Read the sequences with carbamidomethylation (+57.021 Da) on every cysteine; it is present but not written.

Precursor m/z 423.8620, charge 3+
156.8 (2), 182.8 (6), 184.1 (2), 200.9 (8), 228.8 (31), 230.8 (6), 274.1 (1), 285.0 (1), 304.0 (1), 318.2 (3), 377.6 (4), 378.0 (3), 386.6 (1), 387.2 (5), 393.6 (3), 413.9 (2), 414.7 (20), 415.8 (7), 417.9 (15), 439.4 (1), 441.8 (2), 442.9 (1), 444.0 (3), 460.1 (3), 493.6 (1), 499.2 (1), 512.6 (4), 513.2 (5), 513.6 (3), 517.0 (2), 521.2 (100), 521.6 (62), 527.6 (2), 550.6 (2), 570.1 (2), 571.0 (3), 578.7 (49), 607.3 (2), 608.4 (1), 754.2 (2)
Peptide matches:
1. IDWTFYCHK | secure, 99%
Precursor mass error: -0.5 ppm
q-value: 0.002
Source protein: sulfate adenylyltransferase (sat2, K0NRF4)
Neutral mass: 1268.564 Da
Peak assignments: 521.2: y7++ | 578.7: y8++ | 228.8: b2 | 414.7: b3 | 417.9: parent-H2O+++ | 200.9: a2 | 415.8: b3 isotope | 377.6: y5++ | 444.0: y3 | 607.3: y4

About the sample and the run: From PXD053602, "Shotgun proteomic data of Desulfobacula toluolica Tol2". Sample from Desulfobacula toluolica Tol2. The proteins underwent trypsin digestion. Spectrometer: Bruker Daltonics amaZon series. Fragment masses are of low resolution, good to about 0.5 m/z.